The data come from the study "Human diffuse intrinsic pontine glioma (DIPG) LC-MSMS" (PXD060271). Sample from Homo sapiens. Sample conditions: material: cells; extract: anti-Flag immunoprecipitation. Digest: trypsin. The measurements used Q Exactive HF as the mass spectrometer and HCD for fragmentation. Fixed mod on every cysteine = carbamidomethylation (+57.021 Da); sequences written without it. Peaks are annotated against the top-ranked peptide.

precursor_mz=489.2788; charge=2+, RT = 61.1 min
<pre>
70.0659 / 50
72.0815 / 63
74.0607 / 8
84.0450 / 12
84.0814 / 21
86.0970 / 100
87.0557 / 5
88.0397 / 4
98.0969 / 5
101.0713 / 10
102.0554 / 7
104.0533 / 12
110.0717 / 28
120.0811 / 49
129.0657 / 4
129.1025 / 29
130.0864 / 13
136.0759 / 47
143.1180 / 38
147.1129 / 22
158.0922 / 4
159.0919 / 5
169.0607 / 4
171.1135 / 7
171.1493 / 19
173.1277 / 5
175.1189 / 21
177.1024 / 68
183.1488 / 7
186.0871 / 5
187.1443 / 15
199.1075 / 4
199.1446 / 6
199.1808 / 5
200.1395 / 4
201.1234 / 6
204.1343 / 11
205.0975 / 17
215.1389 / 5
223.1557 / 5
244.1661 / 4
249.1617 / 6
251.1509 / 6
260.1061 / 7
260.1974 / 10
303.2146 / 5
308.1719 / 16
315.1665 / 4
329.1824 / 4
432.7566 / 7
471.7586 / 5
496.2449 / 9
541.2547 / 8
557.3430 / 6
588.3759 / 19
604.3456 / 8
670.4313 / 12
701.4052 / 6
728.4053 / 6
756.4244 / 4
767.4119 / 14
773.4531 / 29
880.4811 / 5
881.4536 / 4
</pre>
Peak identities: 84.0450 [immonium Q-NH3]; 84.0814 [immonium K-NH3]; 86.0970 [immonium L/I]; 101.0713 [immonium Q]; 120.0811 [immonium F]; 129.1025 [y1-H2O]; 130.0864 [y1-NH3]; 147.1129 [y1]; 177.1024 [a2]; 205.0975 [b2]; 260.1974 [y2]; 329.1824 [GSAL internal]; 588.3759 [y6]; 756.4244 [y8-NH3]; 773.4531 [y8]
Proposed peptide: GFGQGSALLK (90%)
PTMs: none; Calculated mass: 976.5342 Da; Error: +9.1 ppm; Matched intensity: 43%; Source protein: Zinc finger protein 358 (ZNF358, Q9NW07); Protein positions: 271-280; Neutral mass: 976.543 Da; Order not shown by the fragments: G1-F2, G3-Q4, G5-L8